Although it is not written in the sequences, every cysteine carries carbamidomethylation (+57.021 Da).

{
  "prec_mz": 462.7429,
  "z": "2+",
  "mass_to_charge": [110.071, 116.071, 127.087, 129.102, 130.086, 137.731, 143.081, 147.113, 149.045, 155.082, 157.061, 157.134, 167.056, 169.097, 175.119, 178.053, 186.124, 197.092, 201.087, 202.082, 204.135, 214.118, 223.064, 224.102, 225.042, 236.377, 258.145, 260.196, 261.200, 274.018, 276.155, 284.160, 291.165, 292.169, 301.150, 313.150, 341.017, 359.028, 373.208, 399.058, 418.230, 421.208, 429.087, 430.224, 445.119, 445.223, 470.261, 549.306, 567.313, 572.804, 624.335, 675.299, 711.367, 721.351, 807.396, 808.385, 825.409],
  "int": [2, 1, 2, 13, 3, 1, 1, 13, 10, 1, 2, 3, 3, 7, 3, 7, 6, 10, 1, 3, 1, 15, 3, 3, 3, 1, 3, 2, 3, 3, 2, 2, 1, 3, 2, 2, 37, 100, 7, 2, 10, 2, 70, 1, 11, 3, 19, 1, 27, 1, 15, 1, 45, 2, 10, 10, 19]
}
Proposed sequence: VNSGPPPEK
Chance of being right: 0.99
Elemental formula: C40H65N11O14
Calculated mass: 923.4712 Da
Error: +0.0 ppm
Intensity explained: 42%
Source protein: 29 kDa ribonucleoprotein A, chloroplastic (Q08935)
Protein positions: 160-168
Assigned peaks: y(1) +K at 147.113, y(2) +E at 276.155, y(3) +P at 373.208, y(4) +P at 470.261, y(5) +P at 567.313, y(5)²⁺ at 284.160, y(6) +G at 624.335, y(7) +S at 711.367, y(8) +N at 825.409, b(2) +VN at 214.118, b(3) +S at 301.150, y(1)-H2O at 129.102, y(1)-NH3 at 130.086, y(2)-H2O at 258.145, y(5)-H2O at 549.306, y(8)-H2O at 807.396, y(8)-NH3 at 808.385, b(2)-NH3 at 197.092, a(2) at 186.124, internal PPPE at 421.208

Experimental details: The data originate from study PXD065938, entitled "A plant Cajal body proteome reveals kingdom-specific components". Sample: Nicotiana benthamiana. Recorded for this sample: material: leaf nuclear fractions and isolated Cajal bodies; extract: fluorescence-activated sorted nuclei and particles, crosslink reversed; method: label-free, Orbitrap Exploris 480, top20 HCD; pooled peak list. Peptides were produced with trypsin as the protease. These are deconvoluted peaks, so an ion of higher charge, the precursor included, can appear at its 1+ m/z.